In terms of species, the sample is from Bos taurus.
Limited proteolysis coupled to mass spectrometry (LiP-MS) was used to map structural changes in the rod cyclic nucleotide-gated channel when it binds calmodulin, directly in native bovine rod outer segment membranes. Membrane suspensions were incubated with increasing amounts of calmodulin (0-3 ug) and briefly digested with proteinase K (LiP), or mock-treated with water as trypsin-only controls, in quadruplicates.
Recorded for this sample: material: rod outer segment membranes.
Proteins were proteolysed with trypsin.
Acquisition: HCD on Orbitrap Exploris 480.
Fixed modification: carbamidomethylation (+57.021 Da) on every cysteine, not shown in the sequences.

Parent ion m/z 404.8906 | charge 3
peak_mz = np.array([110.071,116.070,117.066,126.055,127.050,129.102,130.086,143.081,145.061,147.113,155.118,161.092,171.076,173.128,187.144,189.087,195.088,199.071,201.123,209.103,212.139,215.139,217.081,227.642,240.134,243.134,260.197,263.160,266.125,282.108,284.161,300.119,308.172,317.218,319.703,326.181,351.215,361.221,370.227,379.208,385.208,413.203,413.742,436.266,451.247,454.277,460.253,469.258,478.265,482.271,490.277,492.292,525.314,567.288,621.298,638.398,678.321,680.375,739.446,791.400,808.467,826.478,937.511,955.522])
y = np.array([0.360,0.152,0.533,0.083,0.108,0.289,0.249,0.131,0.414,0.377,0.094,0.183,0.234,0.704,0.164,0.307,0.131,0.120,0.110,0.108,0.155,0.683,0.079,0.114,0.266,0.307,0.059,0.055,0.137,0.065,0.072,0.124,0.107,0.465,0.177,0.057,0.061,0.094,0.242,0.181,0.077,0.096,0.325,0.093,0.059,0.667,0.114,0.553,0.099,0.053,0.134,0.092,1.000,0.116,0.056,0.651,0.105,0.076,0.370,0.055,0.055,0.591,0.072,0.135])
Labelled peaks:
147.11	y1 +K
260.20	y2 +L
317.22	y3 +G
454.28	y4 +H
227.64	y4^2
525.31	y5 +A
263.16	y5^2
638.40	y6 +L
319.70	y6^2
739.45	y7 +T
370.23	y7^2
826.48	y8 +S
413.74	y8^2
955.52	y9 +E
478.27	y9^2
145.06	b2 +GS
129.10	y1-H2O
130.09	y1-NH3
436.27	y4-H2O
361.22	y7-H2O^2
808.47	y8-H2O
937.51	y9-H2O
469.26	y9-H2O^2
127.05	b2-H2O
240.13	b3-H2O
117.07	a2
161.09	internal ST-CO
171.08	internal ST-H2O
173.13	internal SL-CO
187.14	internal TL-CO
189.09	internal ST
195.09	internal HG
199.07	internal ES-H2O
201.12	internal SL
209.10	internal AH
215.14	internal TL
217.08	internal ES
243.13	internal LE
266.13	internal AHG
308.17	internal HGL
379.21	internal LAHG
110.07	Imm-H
Suggested sequence: GSLESTLAHGLK
Assignment confidence: 99%
Alternative assignments: none close
Mods: none
Chemical formula: C52H89N15O18
Intensity explained: 86%
Protein match: Peripherin-2 (PRPH2, P17810)
Position in protein: 124-135
Organism: Bos taurus
Precursor neutral mass: 1211.650 Da
Residues the ladder does not order: G1-S2